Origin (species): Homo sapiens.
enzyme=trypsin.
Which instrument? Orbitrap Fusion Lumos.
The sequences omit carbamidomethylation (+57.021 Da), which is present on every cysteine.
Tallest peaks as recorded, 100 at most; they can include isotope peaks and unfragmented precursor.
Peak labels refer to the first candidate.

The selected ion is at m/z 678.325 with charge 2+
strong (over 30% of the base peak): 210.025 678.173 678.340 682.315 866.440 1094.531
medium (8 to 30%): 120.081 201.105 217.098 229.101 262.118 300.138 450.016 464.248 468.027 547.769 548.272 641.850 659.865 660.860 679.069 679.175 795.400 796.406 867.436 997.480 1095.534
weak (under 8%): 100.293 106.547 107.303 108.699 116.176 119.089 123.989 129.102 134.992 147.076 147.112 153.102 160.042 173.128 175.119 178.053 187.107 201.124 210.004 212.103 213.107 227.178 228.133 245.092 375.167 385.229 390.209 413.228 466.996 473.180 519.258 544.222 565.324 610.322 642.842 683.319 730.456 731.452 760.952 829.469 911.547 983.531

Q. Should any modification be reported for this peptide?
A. None.

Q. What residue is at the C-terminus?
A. R, arginine.

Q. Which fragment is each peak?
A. y1 175.119, y3 390.209, y4 519.258, y5 682.315, y6 795.400, y7 866.440, y8 997.480, y9 1094.531, y9++ 547.769, b2 262.118, b2-NH3 245.092, b5-NH3 544.222, internal PM-CO 201.105, internal NP 212.103, internal PM 229.101, internal PMA 300.138, immonium F 120.081, y9++ isotope 548.272, y5 isotope 683.319, y6 isotope 796.406, y7 isotope 867.436, y9 isotope 1095.534

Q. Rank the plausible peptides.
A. FNPMAIYENTR
Reliability: 99%

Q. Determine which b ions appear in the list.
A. b2.